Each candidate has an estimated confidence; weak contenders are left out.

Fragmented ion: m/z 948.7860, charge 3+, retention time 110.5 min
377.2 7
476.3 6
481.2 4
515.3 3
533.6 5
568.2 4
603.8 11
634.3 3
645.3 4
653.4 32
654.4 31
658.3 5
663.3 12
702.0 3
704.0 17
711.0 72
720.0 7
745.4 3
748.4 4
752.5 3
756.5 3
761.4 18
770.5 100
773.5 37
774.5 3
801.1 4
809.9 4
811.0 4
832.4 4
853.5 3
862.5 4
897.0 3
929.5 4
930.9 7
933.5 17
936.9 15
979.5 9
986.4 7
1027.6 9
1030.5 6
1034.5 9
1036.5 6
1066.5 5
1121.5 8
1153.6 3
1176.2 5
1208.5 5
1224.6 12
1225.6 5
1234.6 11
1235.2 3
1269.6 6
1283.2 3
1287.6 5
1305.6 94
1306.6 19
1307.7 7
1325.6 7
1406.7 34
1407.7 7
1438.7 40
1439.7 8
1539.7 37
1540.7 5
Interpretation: [TMT6plex]-DPSESSFSSATLTPSSTC[Carbamidomethyl]PSLVDSR 0.99
PTMs: a TMT 6/10/11-plex tag on the N-terminus and carbamidomethylation on C18; Precursor error: +1.0 ppm; Bonds covered: 16 of 24; Source protein: Kinesin-like protein KIF1B (KIF1B, O60333); Location: 1618-1642; Organism: Homo sapiens; Stretches of unproven order: D1-S5, P19-L21, D23-R25
Peaks accounted for: 377.2: y3 | 476.3: y4 | 773.5: y7 | 933.5: y8 | 1034.5: y9 | 1121.5: y10 | 1208.5: y11 | 1305.6: y12 | 653.4: y12++ | 1406.7: y13 | 704.0: y13++ | 745.4: b5 | 832.4: b6 | 979.5: b7 | 1066.5: b8 | 1153.6: b9 | 1224.6: b10 | 1325.6: b11 | 663.3: b11++ | 1438.7: b12 | 720.0: b12++ | 1539.7: b13 | 770.5: b13++ | 862.5: b15++ | 1036.5: b18++ | 1234.6: b22++ | 756.5: y7-NH3 | 1287.6: y12-H2O | 711.0: b12-H2O++ | 761.4: b13-H2O++ | 809.9: b14-H2O++ | 853.5: b15-H2O++ | 897.0: b16-H2O++ | 1027.6: b18-H2O++ | 1176.2: b21-H2O++ | 1283.2: b23-H2O++ | 774.5: y7 M+1 | 1306.6: y12 M+1 | 1407.7: y13 M+1 | 1439.7: b12 M+1 | 1540.7: b13 M+1

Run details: Biological source: Homo sapiens. enzyme=trypsin. MS/MS on Orbitrap Fusion Lumos, fragmentation by CID. Fragments were measured at unit resolution, so match them within 0.5 m/z.